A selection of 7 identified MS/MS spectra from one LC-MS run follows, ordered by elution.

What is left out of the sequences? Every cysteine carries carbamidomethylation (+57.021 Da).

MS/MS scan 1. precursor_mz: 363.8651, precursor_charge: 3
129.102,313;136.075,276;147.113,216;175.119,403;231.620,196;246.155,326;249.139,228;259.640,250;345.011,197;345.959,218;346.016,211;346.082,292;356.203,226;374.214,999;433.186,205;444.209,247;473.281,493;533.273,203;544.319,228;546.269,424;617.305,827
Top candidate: M(ox)RELAVQAR
P(correct): 0.99
Also possible: -
Mass error: -2.4 ppm
Intensity explained: 59%
Measured neutral mass: 1088.573 Da
Explained peaks: 175.119 (y1) | 246.155 (y2) | 356.203 (y3-H2O) | 374.214 (y3) | 433.186 (b3) | 473.281 (y4) | 544.319 (y5) | 546.269 (b4) | 617.305 (b5)

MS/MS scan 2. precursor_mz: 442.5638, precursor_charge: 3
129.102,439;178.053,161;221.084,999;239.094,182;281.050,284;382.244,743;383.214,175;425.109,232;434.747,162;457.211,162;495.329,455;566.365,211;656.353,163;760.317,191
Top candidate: KGPVIASTDYM(ox)K
P(correct): 0.90
Also possible: -
Mass error: -0.1 ppm
Intensity explained: 48%
Measured neutral mass: 1324.670 Da
Explained peaks: 129.102 (y1-H2O) | 382.244 (b4) | 457.211 (y3) | 495.329 (b5) | 566.365 (b6) | 760.317 (y6)

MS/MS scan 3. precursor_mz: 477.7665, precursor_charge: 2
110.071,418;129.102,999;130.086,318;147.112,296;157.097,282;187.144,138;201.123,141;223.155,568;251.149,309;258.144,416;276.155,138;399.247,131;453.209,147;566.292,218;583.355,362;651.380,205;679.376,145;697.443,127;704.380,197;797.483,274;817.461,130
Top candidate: HLSDLLEK
P(correct): 0.99
Also possible: -
Mass error: +0.3 ppm
Intensity explained: 78%
Measured neutral mass: 953.518 Da
Explained peaks: 110.071 (immonium H) | 129.102 (y1-H2O) | 130.086 (y1-NH3) | 147.112 (y1) | 201.123 (LS internal) | 223.155 (a2) | 251.149 (b2) | 258.144 (y2-H2O) | 276.155 (y2) | 453.209 (b4) | 566.292 (b5) | 651.380 (a6) | 679.376 (b6) | 704.380 (y6) | 817.461 (y7)

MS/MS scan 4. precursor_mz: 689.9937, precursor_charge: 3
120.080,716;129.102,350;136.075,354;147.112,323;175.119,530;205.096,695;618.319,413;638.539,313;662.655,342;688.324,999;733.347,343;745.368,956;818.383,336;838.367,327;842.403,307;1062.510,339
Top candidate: FGVEM(ox)IGANADTIDKAEDR
P(correct): 0.90
Also possible: -
Mass error: +0.7 ppm
Intensity explained: 57%
Measured neutral mass: 2066.959 Da
Explained peaks: 120.080 (immonium F) | 175.119 (y1) | 205.096 (b2) | 618.319 (y5) | 688.324 (y13^2+) | 733.347 (y6) | 818.383 (y15^2+) | 1062.510 (y9)

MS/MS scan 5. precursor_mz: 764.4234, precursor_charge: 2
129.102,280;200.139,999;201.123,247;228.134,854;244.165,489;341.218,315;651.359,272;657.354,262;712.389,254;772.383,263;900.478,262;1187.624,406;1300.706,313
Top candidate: NILSTVKDVAENPK
P(correct): 0.90
Also possible: -
Mass error: +1.2 ppm
Intensity explained: 90%
Measured neutral mass: 1526.832 Da
Explained peaks: 129.102 (y1-H2O) | 200.139 (a2) | 201.123 (LS internal) | 228.134 (b2) | 244.165 (y2) | 341.218 (b3) | 657.354 (y6) | 772.383 (y7) | 900.478 (y8) | 1187.624 (y11) | 1300.706 (y12)

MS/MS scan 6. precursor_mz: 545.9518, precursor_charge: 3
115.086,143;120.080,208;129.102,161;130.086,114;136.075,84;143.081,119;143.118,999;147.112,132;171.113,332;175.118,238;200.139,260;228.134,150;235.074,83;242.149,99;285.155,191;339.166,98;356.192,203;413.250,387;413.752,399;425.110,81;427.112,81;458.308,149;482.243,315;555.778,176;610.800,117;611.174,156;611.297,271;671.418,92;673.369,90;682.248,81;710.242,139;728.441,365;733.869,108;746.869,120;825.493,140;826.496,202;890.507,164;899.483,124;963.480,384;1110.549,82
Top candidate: GLNLQFPM(ox)SDELKK
P(correct): 0.90
Also possible: -
Mass error: -0.1 ppm
Intensity explained: 57%
Measured neutral mass: 1634.834 Da
Explained peaks: 120.080 (immonium F) | 129.102 (y1-H2O) | 130.086 (y1-NH3) | 143.118 (a2) | 147.112 (y1) | 171.113 (b2) | 200.139 (LN-CO internal) | 228.134 (LN internal) | 235.074 (M(ox)S internal) | 242.149 (LQ internal) | 285.155 (b3) | 356.192 (NLQ internal) | 482.243 (y8^2+) | 555.778 (y9^2+) | 610.800 (y10-H2O^2+) | 611.297 (y10-NH3^2+) | 673.369 (b6) | 899.483 (y8-CH4SO) | 963.480 (y8) | 1110.549 (y9)

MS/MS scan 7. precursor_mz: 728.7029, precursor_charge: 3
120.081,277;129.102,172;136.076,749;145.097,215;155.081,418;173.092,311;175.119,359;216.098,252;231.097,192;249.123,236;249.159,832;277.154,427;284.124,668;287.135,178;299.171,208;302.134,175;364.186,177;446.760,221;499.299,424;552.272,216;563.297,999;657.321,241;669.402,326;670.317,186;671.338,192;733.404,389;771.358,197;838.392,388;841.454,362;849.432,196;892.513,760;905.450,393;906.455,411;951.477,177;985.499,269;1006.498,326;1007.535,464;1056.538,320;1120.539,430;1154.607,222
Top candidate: IYSSTTNALINTGDGIGM(ox)ALR
P(correct): 0.99
Also possible: -
Mass error: -1.1 ppm
Intensity explained: 58%
Measured neutral mass: 2183.087 Da
Explained peaks: 136.076 (immonium Y) | 175.119 (y1) | 216.098 (TN internal) | 249.159 (a2) | 277.154 (b2) | 287.135 (TNA internal) | 299.171 (NAL internal) | 364.186 (b3) | 499.299 (y5-CH4SO) | 563.297 (y5) | 669.402 (y7-CH4SO) | 733.404 (y7) | 838.392 (b8) | 841.454 (y9-CH4SO) | 905.450 (y9) | 906.455 (y9 iso1) | 951.477 (b9) | 1006.498 (y10) | 1056.538 (y11-CH4SO) | 1120.539 (y11)

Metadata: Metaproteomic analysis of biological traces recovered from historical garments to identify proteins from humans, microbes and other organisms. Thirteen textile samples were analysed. Sample conditions: material: biological traces on historical clothing; extract: SDS-PAGE single band, trypsin digest. For digestion, trypsin was used. The measurements were made on Orbitrap Astral.